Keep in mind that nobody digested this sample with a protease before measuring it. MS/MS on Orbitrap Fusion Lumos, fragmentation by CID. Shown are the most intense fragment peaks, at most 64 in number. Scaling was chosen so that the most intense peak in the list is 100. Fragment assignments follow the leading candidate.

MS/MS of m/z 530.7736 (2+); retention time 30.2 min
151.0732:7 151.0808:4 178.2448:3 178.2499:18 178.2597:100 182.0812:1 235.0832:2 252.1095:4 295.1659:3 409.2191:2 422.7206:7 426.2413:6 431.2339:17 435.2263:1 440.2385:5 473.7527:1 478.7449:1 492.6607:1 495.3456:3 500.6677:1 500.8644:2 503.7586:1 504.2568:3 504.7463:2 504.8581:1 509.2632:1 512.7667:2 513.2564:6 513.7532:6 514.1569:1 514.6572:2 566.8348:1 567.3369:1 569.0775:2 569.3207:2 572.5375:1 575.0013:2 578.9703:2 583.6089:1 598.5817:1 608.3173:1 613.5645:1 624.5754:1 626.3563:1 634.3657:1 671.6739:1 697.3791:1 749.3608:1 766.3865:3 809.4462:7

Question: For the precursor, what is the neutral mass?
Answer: The m/z less the proton mass (1.00728), all multiplied by 2, is 1059.533 Da.

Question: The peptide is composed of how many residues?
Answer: Residue count: 9.

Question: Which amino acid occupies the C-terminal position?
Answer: Y (tyrosine).

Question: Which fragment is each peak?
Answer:
182.0812  y1
235.0832  b2-17
252.1095  b2
295.1659  y2
431.2339  b8-18^2
435.2263  y4-18
440.2385  b8^2
473.7527  y8^2
608.3173  b5
749.3608  b7-17
766.3865  b7
809.4462  y7

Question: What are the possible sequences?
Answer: {"NHKDIGTLY": "99%"}

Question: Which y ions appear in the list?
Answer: y1, y2, y7 and y8.

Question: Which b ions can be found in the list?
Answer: b2, b5, b7 and b8.

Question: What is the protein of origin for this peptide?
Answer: Cytochrome c oxidase subunit 1 (MT-CO1, P00395), residues 11 to 19.

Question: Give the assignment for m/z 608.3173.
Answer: Ion: b5. m/z: 608.3173. Corresponds to the first 5 residues (NHKDI), charge 1+.